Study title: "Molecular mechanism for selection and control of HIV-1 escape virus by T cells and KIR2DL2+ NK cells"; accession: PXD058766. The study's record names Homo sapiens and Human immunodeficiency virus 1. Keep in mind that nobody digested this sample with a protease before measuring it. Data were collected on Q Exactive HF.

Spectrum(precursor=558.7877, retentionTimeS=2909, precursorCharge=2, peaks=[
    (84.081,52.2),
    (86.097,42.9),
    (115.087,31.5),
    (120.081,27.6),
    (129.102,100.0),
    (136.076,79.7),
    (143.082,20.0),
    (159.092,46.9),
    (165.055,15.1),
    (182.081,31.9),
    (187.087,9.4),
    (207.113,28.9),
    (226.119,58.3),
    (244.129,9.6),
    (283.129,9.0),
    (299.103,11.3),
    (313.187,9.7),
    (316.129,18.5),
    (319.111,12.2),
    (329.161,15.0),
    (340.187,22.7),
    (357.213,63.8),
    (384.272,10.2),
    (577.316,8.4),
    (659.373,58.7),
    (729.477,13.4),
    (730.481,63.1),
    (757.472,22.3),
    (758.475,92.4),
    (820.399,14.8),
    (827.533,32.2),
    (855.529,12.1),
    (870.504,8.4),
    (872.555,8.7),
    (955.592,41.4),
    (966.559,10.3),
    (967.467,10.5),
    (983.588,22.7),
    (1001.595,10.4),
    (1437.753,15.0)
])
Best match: AAWEPSKNTL, good, 90%
PTMs: none
Error: -0.2 ppm
Bonds covered: 3 of 9
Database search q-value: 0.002
Protein match: E3 ubiquitin-protein ligase MIB1 (MIB1, Q86YT6)
Position in protein: 729-738
Organism: Homo sapiens
Precursor neutral mass: 1115.561 Da
Fragment ions: 84.081 K-NH3 immonium, 86.097 L/I immonium, 115.087 a2, 143.082 b2, 159.092 W immonium, 329.161 b3, 659.373 y6, 967.467 b9-H2O